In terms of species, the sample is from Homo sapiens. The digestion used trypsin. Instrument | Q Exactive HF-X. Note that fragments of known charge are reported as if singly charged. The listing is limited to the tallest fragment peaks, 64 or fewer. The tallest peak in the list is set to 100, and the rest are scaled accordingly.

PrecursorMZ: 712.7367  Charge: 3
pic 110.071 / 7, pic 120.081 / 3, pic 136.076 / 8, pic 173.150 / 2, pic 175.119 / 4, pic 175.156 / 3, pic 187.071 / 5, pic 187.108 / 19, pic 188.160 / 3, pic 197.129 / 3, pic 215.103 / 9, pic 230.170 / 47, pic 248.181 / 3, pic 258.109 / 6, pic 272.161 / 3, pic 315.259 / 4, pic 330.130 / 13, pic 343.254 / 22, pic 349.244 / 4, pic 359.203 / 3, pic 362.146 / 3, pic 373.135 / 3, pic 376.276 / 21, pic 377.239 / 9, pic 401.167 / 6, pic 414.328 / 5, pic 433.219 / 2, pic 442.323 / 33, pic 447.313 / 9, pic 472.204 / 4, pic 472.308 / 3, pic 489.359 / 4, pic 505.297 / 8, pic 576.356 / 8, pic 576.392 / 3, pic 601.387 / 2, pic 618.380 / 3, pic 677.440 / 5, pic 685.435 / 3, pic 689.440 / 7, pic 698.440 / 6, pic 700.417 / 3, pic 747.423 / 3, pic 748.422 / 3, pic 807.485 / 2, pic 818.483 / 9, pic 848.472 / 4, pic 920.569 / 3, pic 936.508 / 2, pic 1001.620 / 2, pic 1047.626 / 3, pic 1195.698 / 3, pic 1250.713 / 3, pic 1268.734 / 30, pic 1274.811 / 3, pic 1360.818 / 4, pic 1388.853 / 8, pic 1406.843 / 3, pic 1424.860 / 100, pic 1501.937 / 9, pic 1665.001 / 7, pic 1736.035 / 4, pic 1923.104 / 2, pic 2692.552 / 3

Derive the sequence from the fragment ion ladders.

For precursor m/z 712.7367 and charge 3+: neutral mass 2135.188 Da.

In the y series, reading runs from the C-terminus and begins at water plus a proton (19.018):
y1 376.276: +357.258 = K(+229.16)
y2 447.313: +71.037 = A
y3 576.356: +129.043 = E
y4 689.440: +113.084 = L/I
y5 818.483: +129.043 = E
y7 1274.811: +456.328 = maybe K(+229.16) + V; order not shown
y8 1388.853: +114.042 = N
y9 1501.937: +113.084 = L/I
y10 1665.001: +163.064 = Y
y11 1736.035: +71.034 = A
Last y -> MH+ (whole peptide): 400.16 = a gap (residues unknown)

In the b series, reading runs from the N-terminus and begins at a proton (1.007):
b2 215.103: +214.096 = maybe D + V; order not shown
b3 330.130: +115.027 = D
b4 401.167: +71.037 = A
b5 472.204: +71.037 = A

Sequence with mass gaps: <214.096>DAAYLN<456.328>ELEAK[TMT6plex]. Read L as L or I.

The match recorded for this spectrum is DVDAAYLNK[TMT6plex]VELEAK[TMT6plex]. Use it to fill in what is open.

DV weighs 214.095, for the gap of 214.096.
K[TMT6plex]V weighs 456.326, for the gap of 456.328.
Total: 2135.188 Da calculated, 2135.188 Da from the precursor.

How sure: very strong
Peak labels: 136.076: imm. Y | 187.108: a_2 | 215.103: b_2 | 230.170: whole tag | 258.109: DAA internal | 330.130: b_3 | 376.276: y_1 | 401.167: b_4 | 447.313: y_2 | 472.204: b_5 | 576.356: y_3 | 689.440: y_4 | 700.417: NK[TMT6plex]VE internal | 818.483: y_5 | 1274.811: y_7 | 1388.853: y_8 | 1501.937: y_9 | 1665.001: y_10 | 1736.035: y_11